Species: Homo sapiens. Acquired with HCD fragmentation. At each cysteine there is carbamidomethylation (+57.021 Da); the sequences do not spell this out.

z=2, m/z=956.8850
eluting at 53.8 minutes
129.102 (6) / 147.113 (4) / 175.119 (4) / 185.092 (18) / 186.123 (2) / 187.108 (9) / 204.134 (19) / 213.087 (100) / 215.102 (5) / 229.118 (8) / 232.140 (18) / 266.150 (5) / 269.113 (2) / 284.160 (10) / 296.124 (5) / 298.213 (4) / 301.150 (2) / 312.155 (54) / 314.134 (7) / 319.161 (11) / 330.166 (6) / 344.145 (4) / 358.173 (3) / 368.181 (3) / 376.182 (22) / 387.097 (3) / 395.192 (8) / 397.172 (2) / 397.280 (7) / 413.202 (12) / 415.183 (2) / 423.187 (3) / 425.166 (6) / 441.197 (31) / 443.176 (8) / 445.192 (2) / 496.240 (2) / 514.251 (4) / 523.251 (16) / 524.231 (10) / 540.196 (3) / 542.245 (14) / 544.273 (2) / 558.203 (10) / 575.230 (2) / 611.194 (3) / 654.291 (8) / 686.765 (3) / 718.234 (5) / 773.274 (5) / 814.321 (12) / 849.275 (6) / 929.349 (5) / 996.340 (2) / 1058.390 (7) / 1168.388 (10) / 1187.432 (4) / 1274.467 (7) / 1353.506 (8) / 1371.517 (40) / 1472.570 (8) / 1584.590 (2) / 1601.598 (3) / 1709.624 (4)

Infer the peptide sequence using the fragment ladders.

The precursor at m/z 956.8850 with charge 2+ has a neutral mass of 1911.755 Da.

y series read C-terminus first; origin at water plus a proton (19.018):
y1 147.113: +128.095 = K
y2 204.134: +57.021 = G
y3 319.161: +115.027 = a mass that would fit D
y4 376.182: +57.021 = G
y5 523.251: +147.069 = F
y6 654.291: +131.040 = M
y7 814.321: +160.030 = C(+57.02)
y8 929.349: +115.028 = D
y9 1058.390: +129.041 = E
y10 1187.432: +129.042 = E
y11 1274.467: +87.035 = S
y12 1371.517: +97.050 = P
y13 1472.570: +101.053 = T
y14 1601.598: +129.028 = E
From the last y ion to the intact peptide (MH+): 311.16 = a gap, left open

With a proton (1.007) as the starting point, the b ladder from the N-terminus reads:
b2 213.087: +212.080 = a gap that could be D + P
b3 312.155: +99.068 = V
b4 441.197: +129.042 = E
b5 542.245: +101.048 = T
b 1709.624: +1167.379 = a gap, left open
(MH+ - H2O) less the final b ion: 185.13 = a gap that could be G + K

Together the steps give [212.080]VETPSEEDCMFG[115.027]GK, with each open stretch written as its mass.

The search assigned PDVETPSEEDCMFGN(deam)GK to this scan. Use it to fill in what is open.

Gap 212.080 -> PD (212.080)
Gap 115.027 -> N(deam) (115.027)
The peptide's calculated mass is 1911.750 Da.

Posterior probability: 99%
Assignments: 147.113: y1, 204.134: y2, 319.161: y3, 376.182: y4, 523.251: y5, 654.291: y6, 814.321: y7, 929.349: y8, 1058.390: y9, 1187.432: y10, 1274.467: y11, 1371.517: y12, 1472.570: y13, 1601.598: y14, 213.087: b2, 312.155: b3, 441.197: b4, 542.245: b5, 1709.624: b15, 129.102: y1-H2O, 186.123: y2-H2O, 187.108: y2-NH3, 301.150: y3-H2O, 358.173: y4-H2O, 1353.506: y12-H2O, 1584.590: y14-NH3, 423.187: b4-H2O, 524.231: b5-H2O, 185.092: a2, 284.160: a3, 413.202: a4, 514.251: a5, 215.102: internal-DV, 229.118: internal-VE, 296.124: internal-PSE-H2O, 314.134: internal-PSE, 330.166: internal-VET, 344.145: internal-DVE, 415.183: internal-ETPS, 443.176: internal-PSEE, 445.192: internal-DVET, 558.203: internal-PSEED, 718.234: internal-PSEEDC